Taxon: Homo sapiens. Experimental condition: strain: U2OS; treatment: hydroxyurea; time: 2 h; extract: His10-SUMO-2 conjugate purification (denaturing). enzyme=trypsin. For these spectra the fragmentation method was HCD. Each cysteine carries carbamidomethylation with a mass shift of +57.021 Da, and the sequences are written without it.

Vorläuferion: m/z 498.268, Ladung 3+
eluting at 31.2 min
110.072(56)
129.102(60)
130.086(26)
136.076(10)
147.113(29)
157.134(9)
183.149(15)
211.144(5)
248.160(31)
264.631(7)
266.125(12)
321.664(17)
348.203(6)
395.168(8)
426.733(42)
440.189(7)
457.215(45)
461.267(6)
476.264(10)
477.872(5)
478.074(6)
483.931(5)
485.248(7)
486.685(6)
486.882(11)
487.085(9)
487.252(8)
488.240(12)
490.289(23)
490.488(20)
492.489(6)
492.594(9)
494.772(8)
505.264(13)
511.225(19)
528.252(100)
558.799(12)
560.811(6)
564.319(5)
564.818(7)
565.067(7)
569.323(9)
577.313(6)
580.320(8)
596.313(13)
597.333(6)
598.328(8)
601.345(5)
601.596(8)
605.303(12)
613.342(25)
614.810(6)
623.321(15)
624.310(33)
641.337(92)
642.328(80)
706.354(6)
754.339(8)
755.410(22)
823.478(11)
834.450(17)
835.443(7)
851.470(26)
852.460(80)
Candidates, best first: {"(carb)-RQEALPLHQETK": "99%"}
Modified residues: carbamylation on the N-terminus
Chemical formula: C63H105N21O21
Share of listed intensity explained: 75%
Species: Homo sapiens
Measured neutral mass: 1491.782 Da
Order not fixed by the main ion series: R1-E3
Ions assigned: [(110.07, "H immonium"), (129.10, "y1-18"), (130.09, "y1-17"), (147.11, "y1"), (183.15, "internal LP-28"), (211.14, "internal LP"), (248.16, "y2"), (264.63, "b4^2+"), (266.13, "internal HQ"), (321.66, "y5^2+"), (348.20, "internal PLH"), (395.17, "internal HQE"), (426.73, "y7^2+"), (440.19, "b3-17"), (457.22, "b3"), (476.26, "internal PLHQ"), (487.25, "y4-18"), (488.24, "y4-17"), (492.59, "prec-17^3+"), (494.77, "b8^2+"), (505.26, "y4"), (511.23, "b4-17"), (528.25, "b4"), (558.80, "b9^2+"), (605.30, "internal PLHQE"), (613.34, "a5"), (614.81, "b10-17^2+"), (623.32, "b10^2+"), (624.31, "b5-17"), (641.34, "b5"), (706.35, "internal PLHQET"), (755.41, "y6"), (823.48, "a7"), (834.45, "b7-17"), (851.47, "b7"), (852.46, "y7")]